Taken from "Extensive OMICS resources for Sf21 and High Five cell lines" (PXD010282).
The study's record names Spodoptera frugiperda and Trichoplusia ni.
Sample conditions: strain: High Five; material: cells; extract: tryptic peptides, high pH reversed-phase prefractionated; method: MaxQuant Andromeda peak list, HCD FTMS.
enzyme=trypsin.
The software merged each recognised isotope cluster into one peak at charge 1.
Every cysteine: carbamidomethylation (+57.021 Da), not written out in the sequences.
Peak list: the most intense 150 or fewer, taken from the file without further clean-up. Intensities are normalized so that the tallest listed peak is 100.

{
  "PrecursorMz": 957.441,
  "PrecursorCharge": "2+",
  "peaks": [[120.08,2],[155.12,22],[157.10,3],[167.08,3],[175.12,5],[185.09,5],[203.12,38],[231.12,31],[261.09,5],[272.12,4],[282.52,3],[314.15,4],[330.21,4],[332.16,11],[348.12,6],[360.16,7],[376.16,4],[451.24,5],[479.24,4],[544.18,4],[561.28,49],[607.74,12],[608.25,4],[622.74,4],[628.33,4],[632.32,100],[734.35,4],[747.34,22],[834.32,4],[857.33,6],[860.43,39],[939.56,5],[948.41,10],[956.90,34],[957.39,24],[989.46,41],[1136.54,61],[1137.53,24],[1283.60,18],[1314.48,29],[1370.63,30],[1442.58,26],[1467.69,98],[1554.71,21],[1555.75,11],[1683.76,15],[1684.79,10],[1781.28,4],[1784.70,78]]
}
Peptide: VMESPSFFELDAPAW[Dioxidation]R
Match confidence: probable, 90%
Competing matches: nothing close
Modifications: dioxidation on W15 | Elemental formula: C87H124N20O27S | Theoretical neutral mass: 1912.8665 Da | Share of listed intensity explained: 65% | Bond coverage: 12 of 15 | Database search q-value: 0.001 | From protein: Pyruvate dehydrogenase E1 component subunit beta (LOC113496524, A0A7E5VTA1) | Position in protein: 309-324 | Order taken from the database: V1-M2, P13-W15
Peak identities:
y1 175.12
y4 561.28
y5 632.32
y6 747.34
y7 860.43
y8 989.46
y9 1136.54
y10 1283.60
y11 1370.63
y12 1467.69
y12++ 734.35
y13 1554.71
y14 1683.76
b2 231.12
b3 360.16
y2-NH3 376.16
a2 203.12
a3 332.16
internal SP-CO 157.10
internal SP-H2O 167.08
internal SP 185.09
internal ME 261.09
internal SPS 272.12
internal MES 348.12
imm(F) 120.08